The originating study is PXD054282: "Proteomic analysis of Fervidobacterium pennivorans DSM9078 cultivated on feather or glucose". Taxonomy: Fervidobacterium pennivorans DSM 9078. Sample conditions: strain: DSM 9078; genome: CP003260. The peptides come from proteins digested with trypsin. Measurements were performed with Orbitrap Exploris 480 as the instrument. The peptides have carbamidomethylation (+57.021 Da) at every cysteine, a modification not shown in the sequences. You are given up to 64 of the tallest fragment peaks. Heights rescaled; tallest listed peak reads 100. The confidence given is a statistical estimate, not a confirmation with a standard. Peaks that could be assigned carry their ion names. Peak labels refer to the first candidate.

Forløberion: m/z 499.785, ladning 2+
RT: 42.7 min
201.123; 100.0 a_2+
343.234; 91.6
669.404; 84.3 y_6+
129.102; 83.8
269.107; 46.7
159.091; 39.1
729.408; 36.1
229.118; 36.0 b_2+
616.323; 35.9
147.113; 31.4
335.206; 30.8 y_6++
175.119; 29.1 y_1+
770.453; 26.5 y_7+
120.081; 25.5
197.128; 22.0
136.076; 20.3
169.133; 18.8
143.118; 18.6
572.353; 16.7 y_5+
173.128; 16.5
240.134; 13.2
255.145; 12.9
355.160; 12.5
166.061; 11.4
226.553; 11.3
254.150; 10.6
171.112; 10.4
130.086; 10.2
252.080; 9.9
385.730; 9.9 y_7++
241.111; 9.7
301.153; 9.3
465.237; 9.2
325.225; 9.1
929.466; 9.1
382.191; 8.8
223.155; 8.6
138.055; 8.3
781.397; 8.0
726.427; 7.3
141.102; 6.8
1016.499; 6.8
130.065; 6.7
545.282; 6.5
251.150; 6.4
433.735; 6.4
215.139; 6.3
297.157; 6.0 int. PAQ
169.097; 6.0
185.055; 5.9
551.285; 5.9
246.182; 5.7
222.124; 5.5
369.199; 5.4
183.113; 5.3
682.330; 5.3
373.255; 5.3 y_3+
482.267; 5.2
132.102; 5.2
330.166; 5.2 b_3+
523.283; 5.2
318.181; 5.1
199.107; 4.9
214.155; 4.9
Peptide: DITPAQVVR (secure)
Modifications: none
Formula: C43H75N13O14
Cleavages seen: 5 of 8
Protein: Small ribosomal subunit protein uS5 (rpsE, H9UD80)
Neutral mass: 997.555 Da
Order not fixed by the main ion series: D1-I2, A5-Q6